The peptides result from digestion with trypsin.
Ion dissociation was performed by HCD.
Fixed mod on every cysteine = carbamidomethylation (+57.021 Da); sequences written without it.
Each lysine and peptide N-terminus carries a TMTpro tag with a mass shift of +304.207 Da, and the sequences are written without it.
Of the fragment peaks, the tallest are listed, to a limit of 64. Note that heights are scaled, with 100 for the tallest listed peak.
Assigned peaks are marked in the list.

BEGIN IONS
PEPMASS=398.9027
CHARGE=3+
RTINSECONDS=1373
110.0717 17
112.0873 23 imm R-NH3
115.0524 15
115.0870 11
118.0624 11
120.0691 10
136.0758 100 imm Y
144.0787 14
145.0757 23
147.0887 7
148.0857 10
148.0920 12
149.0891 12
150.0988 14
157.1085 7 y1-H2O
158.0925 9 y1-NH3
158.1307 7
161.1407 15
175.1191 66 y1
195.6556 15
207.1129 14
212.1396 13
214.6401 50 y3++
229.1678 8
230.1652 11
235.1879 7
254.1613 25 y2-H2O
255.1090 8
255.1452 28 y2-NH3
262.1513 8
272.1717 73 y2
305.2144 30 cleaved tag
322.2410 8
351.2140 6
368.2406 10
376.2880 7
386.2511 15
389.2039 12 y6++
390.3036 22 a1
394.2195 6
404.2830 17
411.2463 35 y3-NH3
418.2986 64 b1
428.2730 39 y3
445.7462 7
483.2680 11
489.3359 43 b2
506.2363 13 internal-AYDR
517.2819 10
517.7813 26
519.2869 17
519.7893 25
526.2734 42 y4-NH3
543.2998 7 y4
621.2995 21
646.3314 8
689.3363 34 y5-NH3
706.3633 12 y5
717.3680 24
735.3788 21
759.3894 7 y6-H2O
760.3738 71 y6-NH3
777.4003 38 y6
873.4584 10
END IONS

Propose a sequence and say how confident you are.
#1 IAYDRPR - 99%